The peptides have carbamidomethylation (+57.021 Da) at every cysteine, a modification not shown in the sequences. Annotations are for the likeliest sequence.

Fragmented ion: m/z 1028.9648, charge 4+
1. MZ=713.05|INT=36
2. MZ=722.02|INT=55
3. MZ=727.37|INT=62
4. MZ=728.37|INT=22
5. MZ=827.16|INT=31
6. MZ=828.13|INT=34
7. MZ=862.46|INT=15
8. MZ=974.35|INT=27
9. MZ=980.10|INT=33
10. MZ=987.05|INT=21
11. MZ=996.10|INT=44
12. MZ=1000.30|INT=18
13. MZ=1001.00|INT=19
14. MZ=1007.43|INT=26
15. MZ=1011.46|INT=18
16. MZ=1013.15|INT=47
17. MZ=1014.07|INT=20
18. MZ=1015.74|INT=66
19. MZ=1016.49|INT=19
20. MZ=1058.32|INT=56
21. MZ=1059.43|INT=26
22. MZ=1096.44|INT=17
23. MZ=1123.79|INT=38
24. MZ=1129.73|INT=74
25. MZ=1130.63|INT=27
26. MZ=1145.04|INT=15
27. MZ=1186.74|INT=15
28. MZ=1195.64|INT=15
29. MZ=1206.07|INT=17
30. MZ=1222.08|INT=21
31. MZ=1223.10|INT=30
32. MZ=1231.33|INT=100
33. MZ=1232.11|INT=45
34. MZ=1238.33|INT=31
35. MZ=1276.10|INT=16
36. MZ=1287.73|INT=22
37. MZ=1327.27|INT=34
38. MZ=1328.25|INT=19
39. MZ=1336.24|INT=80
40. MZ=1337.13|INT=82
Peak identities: b6 = 713.05 | y6 = 727.37 | y6 M+1 = 728.37 | y7 = 828.13 | y16++ = 862.46 | b19-H3PO4++ = 996.10 | y19++ = 1013.15 | y29+++ = 1015.74 | y9 = 1058.32 | y9 M+1 = 1059.43 | b21++ = 1145.04 | b22++ = 1195.64 | b23-H2O++ = 1222.08 | b23++ = 1231.33 | b25++ = 1336.24
Sequence: ESES[Phospho]EAKLDGETASDSESRAETAPLPTSVDDTPEVLNR - very low; else ES[Phospho]ESEAKLDGETASDSESRAETAPLPTSVDDTPEVLNR - very low; else ESESEAKLDGETAS[Phospho]DSESRAETAPLPTSVDDTPEVLNR - very low; else ESESEAKLDGETASDS[Phospho]ESRAETAPLPTSVDDTPEVLNR - very low
The site of the modification is ambiguous.
Neutral mass: 4111.830 Da

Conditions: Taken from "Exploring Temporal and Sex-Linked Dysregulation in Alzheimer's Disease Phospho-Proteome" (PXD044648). Taxon: Mus musculus. The sample: material: hippocampus; time: 9 months of age; extract: TiO2-enriched phosphopeptides. Proteins were digested with trypsin. MS2 spectra: CID, acquired on LTQ Orbitrap Elite. The fragment scans are low resolution (about ±0.5 m/z).